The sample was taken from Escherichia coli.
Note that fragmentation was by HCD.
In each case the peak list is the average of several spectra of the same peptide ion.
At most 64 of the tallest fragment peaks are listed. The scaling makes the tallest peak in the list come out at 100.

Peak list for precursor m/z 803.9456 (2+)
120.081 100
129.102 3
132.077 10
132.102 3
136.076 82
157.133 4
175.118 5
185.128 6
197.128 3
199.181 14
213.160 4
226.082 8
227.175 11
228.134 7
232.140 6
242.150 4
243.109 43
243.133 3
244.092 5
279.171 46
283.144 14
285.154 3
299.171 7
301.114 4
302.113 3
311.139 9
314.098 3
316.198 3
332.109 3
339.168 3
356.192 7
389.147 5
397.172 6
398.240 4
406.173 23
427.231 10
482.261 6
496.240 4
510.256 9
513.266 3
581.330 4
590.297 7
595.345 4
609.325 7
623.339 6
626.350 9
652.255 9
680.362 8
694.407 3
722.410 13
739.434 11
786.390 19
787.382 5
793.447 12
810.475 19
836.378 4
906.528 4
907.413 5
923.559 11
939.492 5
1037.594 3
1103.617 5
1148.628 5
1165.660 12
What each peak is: [(132.102, "y1 +L"), (279.171, "y2 +F"), (227.175, "b2 +LL"), (398.240, "b4 +GN"), (739.434, "b7 +ELV"), (810.475, "b8 +A"), (923.559, "b9 +I"), (1037.594, "b10 +N"), (1165.660, "b11 +Q"), (510.256, "b5-NH3"), (623.339, "b6-NH3"), (722.410, "b7-NH3"), (793.447, "b8-NH3"), (906.528, "b9-NH3"), (1148.628, "b11-NH3"), (199.181, "a2"), (157.133, "AI-CO internal"), (185.128, "AI internal"), (213.160, "LV internal"), (226.082, "NE-H2O internal"), (228.134, "IN internal"), (243.109, "NQ internal"), (243.133, "EL internal"), (244.092, "NE internal"), (283.144, "YF-CO internal"), (285.154, "LGN internal"), (299.171, "AIN internal"), (301.114, "GNE internal"), (311.139, "YF internal"), (356.192, "INQ internal"), (406.173, "NQY internal"), (427.231, "AINQ internal"), (120.081, "imm(F)"), (136.076, "imm(Y)")]
Possible sequences:
1. LLGNELVAINQYFL, probability 99%
Modified residues: none
Molecular formula: C76H119N17O21
Taxon: Escherichia coli
Residues the ladder does not order: G3-N4, E5-V7